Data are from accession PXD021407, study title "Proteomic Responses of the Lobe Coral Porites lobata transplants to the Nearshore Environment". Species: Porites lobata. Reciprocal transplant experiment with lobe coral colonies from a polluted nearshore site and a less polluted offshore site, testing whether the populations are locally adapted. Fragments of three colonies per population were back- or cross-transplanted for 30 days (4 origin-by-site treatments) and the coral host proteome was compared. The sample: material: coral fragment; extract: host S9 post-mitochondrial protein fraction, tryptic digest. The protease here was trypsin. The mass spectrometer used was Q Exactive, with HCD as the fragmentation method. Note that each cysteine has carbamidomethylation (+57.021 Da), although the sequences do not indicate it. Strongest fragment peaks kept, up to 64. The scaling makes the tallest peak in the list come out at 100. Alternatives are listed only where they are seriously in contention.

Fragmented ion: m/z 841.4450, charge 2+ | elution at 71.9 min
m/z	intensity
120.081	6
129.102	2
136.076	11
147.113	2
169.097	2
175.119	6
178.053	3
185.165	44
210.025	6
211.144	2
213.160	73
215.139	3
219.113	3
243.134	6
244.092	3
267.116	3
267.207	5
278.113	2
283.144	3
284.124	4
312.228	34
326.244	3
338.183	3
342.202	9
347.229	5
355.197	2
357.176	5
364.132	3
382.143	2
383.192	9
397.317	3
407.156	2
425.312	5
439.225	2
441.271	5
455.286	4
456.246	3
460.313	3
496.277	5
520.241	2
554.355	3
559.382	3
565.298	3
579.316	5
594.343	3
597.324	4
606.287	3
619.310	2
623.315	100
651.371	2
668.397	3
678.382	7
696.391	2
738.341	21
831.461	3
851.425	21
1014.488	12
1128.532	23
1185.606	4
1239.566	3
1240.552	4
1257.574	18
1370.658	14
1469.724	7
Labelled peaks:
m/z 175.119: y1
m/z 338.183: y2
m/z 623.315: y5
m/z 738.341: y6
m/z 851.425: y7
m/z 1014.488: y8
m/z 1128.532: y9
m/z 1257.574: y10
m/z 1370.658: y11
m/z 1469.724: y12
m/z 213.160: b2
m/z 312.228: b3
m/z 425.312: b4
m/z 554.355: b5
m/z 668.397: b6
m/z 831.461: b7
m/z 606.287: y5-NH3
m/z 1239.566: y10-H2O
m/z 1240.552: y10-NH3
m/z 651.371: b6-NH3
m/z 185.165: a2
m/z 397.317: a4
m/z 215.139: internal LE-CO
m/z 243.134: internal LE
m/z 244.092: internal EN
m/z 278.113: internal NY
m/z 326.244: internal IVL
m/z 342.202: internal VLE
m/z 357.176: internal LEN
m/z 407.156: internal ENY
m/z 455.286: internal IVLE
m/z 456.246: internal VLEN
m/z 520.241: internal LENY
m/z 136.076: immonium Y
Matches: {"VIVLENYIDPSTYR": "confident"}
Chemical formula: C77H120N18O24
Calculated monoisotopic mass: 1680.8723 Da
Neutral mass: 1680.875 Da